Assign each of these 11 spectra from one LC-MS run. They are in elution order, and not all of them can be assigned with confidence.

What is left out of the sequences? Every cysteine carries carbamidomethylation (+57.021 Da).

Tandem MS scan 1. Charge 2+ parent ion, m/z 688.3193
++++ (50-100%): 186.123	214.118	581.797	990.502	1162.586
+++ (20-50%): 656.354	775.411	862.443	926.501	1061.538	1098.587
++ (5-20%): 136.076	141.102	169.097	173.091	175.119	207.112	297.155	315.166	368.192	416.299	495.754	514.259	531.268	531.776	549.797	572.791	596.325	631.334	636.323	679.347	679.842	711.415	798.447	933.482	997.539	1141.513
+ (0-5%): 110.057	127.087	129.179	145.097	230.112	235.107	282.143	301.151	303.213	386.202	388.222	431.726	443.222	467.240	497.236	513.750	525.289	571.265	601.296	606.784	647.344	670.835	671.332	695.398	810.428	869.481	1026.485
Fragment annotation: y1 +R (175.119); y4 +HVN (525.289); y5 +A (596.325); y6 +V (695.398); y7 +D (810.428); y9 +SE (1026.485); y9^2 (513.750); y10 +D (1141.513); y10^2 (571.265); y11^2 +A (606.784); b2 +YA (235.107); a2 (207.112); imm. Y (136.076)
Top candidate: YADSEDVAHVNR (90%)
Calculated monoisotopic mass: 1374.6164 Da
Precursor mass error: +5.6 ppm
Share of listed intensity explained: 7%
Cleavages seen: 8 of 11
Likely also present: NVTAGASPM[+15.9949]DIKR [z=2] - b2 (214.118); y2 (303.213); b3 (315.166); b4 (386.202); y3 (416.299); b5 (443.222); b6 (514.259); b7 (601.296); y6 (775.411); y7 (862.443); y8 (933.482); y9 (990.502); y10 (1061.538); y11 (1162.586)

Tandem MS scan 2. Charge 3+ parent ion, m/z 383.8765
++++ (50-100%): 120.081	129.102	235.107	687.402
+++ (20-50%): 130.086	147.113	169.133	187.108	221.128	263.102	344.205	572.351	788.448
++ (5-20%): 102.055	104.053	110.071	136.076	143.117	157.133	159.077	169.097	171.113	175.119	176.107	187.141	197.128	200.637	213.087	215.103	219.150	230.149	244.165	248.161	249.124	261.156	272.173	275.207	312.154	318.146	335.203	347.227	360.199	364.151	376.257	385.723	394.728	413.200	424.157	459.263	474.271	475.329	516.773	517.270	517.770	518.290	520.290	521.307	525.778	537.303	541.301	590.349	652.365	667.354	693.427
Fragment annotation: y1 +K (147.113); y2 +K (275.207); y3 +T (376.257); y5 +DV (590.349); y6 +P (687.402); y6^2 (344.205); y7 +T (788.448); y7^2 (394.728); y9^2 +DF (525.778); b2 +VD (215.103); y1-H2O (129.102); y1-NH3 (130.086); y6-H2O^2 (335.203); y7-H2O^2 (385.723); y9-H2O^2 (516.773); a2 (187.108); internal PD (213.087); internal FT-CO (221.128); internal TK (230.149); internal DF-CO (235.107); internal FT (249.124); internal DF (263.102); internal PDV (312.154); internal DFT (364.151); internal TPDV (413.200); internal PDVTK (541.301); imm. F (120.081); y9-H2O^2 M+1 (517.270); y9-H2O^2 M+2 (517.770)
Top candidate: VDFTPDVTKK (99%)
Calculated monoisotopic mass: 1148.6077 Da
Precursor mass error: -0.1 ppm
Share of listed intensity explained: 68%
Cleavages seen: 8 of 9

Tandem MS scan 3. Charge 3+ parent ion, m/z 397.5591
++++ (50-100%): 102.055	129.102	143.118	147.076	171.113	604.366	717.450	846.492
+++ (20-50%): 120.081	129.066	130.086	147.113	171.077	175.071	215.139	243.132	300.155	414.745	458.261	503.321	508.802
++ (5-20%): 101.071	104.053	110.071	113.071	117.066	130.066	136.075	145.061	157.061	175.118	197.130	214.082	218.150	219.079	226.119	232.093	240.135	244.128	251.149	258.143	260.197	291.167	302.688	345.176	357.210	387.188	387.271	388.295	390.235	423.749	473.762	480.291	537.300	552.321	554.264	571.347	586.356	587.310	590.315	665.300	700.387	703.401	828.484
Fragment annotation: y1 +K (147.113); y2 +I (260.197); y3 +K (388.295); y4 +D (503.321); y5 +T (604.366); y5^2 (302.688); y6 +I (717.450); y7 +E (846.492); y7^2 (423.749); y8^2 +L (480.291); y9^2 +G (508.802); y10^2 +S (552.321); b2 +SS (175.071); b3 +G (232.093); b4 +L (345.176); b6 +EI (587.310); y1-H2O (129.102); y1-NH3 (130.086); y5-H2O (586.356); y7-H2O (828.484); y7-H2O^2 (414.745); b2-H2O (157.061); b3-H2O (214.082); a2 (147.076); internal SG-CO (117.066); internal GL-CO (143.118); internal SG (145.061); internal GL (171.113); internal IT-H2O (197.130); internal IT (215.139); internal SGL-H2O (240.135); internal LE (243.132); internal DK (244.128); internal SGL (258.143); internal GLE (300.155); internal DKI (357.210); internal SGLE (387.188); internal ITDK (458.261); imm. E (102.055)
Top candidate: SSGLEITDKIK (99%)
Calculated monoisotopic mass: 1189.6554 Da
Precursor mass error: +0.0 ppm
Share of listed intensity explained: 77%
Cleavages seen: 10 of 10
Species: Bacteroides intestinalis

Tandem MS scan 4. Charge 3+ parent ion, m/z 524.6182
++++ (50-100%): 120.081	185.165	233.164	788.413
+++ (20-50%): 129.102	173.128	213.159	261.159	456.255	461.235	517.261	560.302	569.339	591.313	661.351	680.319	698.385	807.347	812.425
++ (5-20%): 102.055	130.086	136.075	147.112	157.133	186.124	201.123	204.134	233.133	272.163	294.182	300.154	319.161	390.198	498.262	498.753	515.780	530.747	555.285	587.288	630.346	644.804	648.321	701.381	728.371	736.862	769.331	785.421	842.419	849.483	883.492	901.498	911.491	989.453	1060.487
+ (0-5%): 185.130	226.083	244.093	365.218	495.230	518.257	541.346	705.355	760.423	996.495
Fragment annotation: y1 +K (147.112); y2 +G (204.134); y3 +D (319.161); y4 +A (390.198); y5 +A (461.235); y6 +V (560.302); y7 +T (661.351); y8 +V (760.423); b4 (456.255); b5 +L (569.339); b6 +E (698.385); b7 +N (812.425); b8 +V (911.491); y1-H2O (129.102); y1-NH3 (130.086); y2-H2O (186.124); b9-NH3^2 (498.262); a5 (541.346); a8 (883.492); internal ADG (244.093); internal DAL (300.154); imm. E (102.055)
Top candidate: RDALLENVTVAADGK (99%)
Calculated monoisotopic mass: 1570.8315 Da
Precursor mass error: +0.8 ppm
Share of listed intensity explained: 33%
Cleavages seen: 11 of 14
Likely also present: VLADLAM[+15.9949]NHPEAFK [z=3] - b2 (213.159); y2 (294.182); y3 (365.218); y5 (591.313); y6 (728.371); y7 (842.419); y8 (989.453); y9 (1060.487)

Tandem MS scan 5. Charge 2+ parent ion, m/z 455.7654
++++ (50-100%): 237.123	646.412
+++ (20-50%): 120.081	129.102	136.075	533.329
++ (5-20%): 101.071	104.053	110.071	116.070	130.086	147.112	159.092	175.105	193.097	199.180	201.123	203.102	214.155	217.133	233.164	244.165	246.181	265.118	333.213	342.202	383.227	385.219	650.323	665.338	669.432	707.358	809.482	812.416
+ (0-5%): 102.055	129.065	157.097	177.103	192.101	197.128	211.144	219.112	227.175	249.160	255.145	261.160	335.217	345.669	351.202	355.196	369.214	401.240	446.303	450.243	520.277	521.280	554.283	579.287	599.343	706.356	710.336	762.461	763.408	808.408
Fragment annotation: y1 +K (147.112); y2 +V (246.181); y3 +S (333.213); y5 +SI (533.329); y6 +L (646.412); y7 +Y (809.482); b2 +TY (265.118); y1-H2O (129.102); y1-NH3 (130.086); a2 (237.123); internal LS (201.123); internal LSIS (401.240); imm. Y (136.075)
Top candidate: TYLSISVK (99%)
Calculated monoisotopic mass: 909.5171 Da
Precursor mass error: -1.0 ppm
Share of listed intensity explained: 50%
Cleavages seen: 6 of 7

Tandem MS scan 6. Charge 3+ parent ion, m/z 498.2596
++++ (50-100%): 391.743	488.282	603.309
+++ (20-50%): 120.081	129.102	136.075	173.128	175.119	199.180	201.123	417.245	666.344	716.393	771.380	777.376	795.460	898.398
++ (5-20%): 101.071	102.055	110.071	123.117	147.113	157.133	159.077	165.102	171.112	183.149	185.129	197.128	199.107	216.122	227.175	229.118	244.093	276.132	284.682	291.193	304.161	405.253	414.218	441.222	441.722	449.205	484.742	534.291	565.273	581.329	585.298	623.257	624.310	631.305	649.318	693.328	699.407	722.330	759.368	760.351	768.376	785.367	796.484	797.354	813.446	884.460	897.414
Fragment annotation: y1 +R (175.119); y2 +E (304.161); y3 +L (417.245); y4 +A (488.282); y5 +D (603.309); y6 +L (716.393); b3 +KLY (405.253); b4 +E (534.291); b5 +D (649.318); b6 +Q (777.376); y5-H2O (585.298); y7-NH3^2 (414.218); b5-H2O (631.305); b6-H2O (759.368); b6-NH3 (760.351); imm. Q (101.071); imm. E (102.055); imm. Y (136.075)
Top candidate: KLYEDQLDALER (75%); alternatively KIYEDQLDALER (20%)
Leucine and isoleucine cannot be told apart here.

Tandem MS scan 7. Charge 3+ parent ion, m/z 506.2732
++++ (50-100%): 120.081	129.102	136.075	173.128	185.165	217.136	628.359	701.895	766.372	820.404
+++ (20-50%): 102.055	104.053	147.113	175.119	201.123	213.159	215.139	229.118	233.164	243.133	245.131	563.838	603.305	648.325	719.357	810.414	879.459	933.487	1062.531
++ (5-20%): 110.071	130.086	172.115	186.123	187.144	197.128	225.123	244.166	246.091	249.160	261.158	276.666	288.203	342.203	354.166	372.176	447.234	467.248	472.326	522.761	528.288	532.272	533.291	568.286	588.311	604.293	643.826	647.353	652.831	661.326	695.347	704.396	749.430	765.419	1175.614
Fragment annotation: y1 +K (147.113); y4 +EKE (533.291); y5 +D (648.325); y6 +A (719.357); y7 +T (820.404); y8 +L (933.487); y8^2 (467.248); y9 +E (1062.531); y10 +L (1175.614); y10^2 (588.311); y11^2 +E (652.831); b2 +IV (213.159); b3 +E (342.203); y1-H2O (129.102); y1-NH3 (130.086); y9-H2O^2 (522.761); y11-H2O^2 (643.826); a2 (185.165); internal ELE-H2O (354.166); internal ELE (372.176); imm. E (102.055)
Top candidate: IVELELTADEKEK (99%)
Calculated monoisotopic mass: 1515.8032 Da
Precursor mass error: -3.6 ppm
Share of listed intensity explained: 30%
Cleavages seen: 9 of 12
Species: Bacteroides intestinalis

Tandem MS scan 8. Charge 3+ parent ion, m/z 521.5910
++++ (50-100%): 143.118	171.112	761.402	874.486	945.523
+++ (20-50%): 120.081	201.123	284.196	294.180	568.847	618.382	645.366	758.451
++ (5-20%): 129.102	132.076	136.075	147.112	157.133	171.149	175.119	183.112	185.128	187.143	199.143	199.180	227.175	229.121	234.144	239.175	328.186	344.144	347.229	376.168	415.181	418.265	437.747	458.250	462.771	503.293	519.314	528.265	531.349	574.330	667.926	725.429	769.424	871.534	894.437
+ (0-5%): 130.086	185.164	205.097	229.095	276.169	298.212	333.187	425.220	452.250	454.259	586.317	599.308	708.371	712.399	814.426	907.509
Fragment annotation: y1 +R (175.119); y3 +PW (458.250); y6 +ENL (814.426); b2 +DL (229.121); b3 +D (344.144); a2 (201.123); imm. Y (136.075)
Top candidate: DLDYNKENLPWR (90%)
Calculated monoisotopic mass: 1561.7525 Da
Precursor mass error: -0.9 ppm
Share of listed intensity explained: 8%
Cleavages seen: 5 of 11

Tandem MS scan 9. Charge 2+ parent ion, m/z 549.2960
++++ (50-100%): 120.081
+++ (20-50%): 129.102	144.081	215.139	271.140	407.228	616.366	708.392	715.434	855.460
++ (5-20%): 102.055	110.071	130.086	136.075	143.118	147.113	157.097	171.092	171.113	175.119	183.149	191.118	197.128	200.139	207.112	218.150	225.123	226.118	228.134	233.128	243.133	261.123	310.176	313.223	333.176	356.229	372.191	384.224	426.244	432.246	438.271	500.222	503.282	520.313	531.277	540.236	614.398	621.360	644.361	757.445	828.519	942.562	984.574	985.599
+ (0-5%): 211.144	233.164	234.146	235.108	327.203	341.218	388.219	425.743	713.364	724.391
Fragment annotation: y1 +K (147.113); y2 +Y (310.176); y3 +P (407.228); y4 +L (520.313); y5 +T (621.360); y6 +S (708.392); y7 +F (855.460); b2 +EL (243.133); y1-H2O (129.102); y1-NH3 (130.086); y4-NH3 (503.282); b2-H2O (225.123); b3-H2O (372.191); a1 (102.055); a2 (215.139); internal LP-CO (183.149); internal FS-CO (207.112); internal LP (211.144); internal PY-CO (233.128); internal FS (235.108); internal PY (261.123); imm. F (120.081); imm. Y (136.075)
Top candidate: ELFSTLPYK (99%)
Calculated monoisotopic mass: 1096.5805 Da
Precursor mass error: -2.7 ppm
Share of listed intensity explained: 50%
Cleavages seen: 7 of 8
Likely also present: GVNLVLAVDAK [z=2] - b2 (157.097); y2 (218.150); b3 (271.140); y3 (333.176); b4 (384.224); y4 (432.246); y6 (616.366); y7 (715.434); y8 (828.519); y9 (942.562)

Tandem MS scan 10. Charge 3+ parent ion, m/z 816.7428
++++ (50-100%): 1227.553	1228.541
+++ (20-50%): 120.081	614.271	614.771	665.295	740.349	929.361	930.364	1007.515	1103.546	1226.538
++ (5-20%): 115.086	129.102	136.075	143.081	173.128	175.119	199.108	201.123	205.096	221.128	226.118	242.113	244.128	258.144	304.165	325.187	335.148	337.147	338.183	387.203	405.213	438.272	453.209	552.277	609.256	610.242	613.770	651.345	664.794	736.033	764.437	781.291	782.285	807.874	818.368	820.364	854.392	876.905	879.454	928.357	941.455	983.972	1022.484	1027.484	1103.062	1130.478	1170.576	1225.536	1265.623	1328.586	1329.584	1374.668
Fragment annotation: y1 +R (175.119); y2 +E (304.165); y6 (740.349); y7 +N (854.392); y9 +PA (1022.484); b2 +AA (143.081); b3 +T (244.128); b3-H2O (226.118); a2 (115.086); imm. F (120.081)
Top candidate: AATPGAVILQQFDNPANPAMHER (90%)
Calculated monoisotopic mass: 2447.2016 Da
Precursor mass error: +2.0 ppm
Share of listed intensity explained: 13%
Cleavages seen: 7 of 22

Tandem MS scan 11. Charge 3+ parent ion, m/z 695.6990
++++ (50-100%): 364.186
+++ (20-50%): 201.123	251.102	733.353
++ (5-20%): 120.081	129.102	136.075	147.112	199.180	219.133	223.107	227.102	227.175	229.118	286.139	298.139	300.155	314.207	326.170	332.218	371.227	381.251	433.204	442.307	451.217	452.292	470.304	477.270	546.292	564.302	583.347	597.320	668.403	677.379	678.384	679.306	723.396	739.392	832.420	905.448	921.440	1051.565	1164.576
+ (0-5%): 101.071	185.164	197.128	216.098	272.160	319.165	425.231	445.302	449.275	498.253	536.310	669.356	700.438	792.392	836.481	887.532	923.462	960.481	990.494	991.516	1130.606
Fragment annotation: y1 +K (147.112); y6 (679.306); y7 +L (792.392); y8 +E (921.440); b6 (723.396); b7 +I (836.481); b9 +SQ (1051.565); y1-H2O (129.102); imm. Q (101.071)
Top candidate: RPMPQLISQIELAAM[+15.9949]QDK (90%)
Calculated monoisotopic mass: 2084.0758 Da
Precursor mass error: -0.3 ppm
Share of listed intensity explained: 10%
Cleavages seen: 7 of 17

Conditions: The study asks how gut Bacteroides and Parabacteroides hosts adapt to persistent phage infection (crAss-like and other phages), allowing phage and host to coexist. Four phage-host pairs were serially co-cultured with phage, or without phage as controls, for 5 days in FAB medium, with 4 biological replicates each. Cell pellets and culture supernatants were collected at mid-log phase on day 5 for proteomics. Proteins were digested with trypsin. Spectra from Orbitrap Exploris 480, fragmentation method HCD.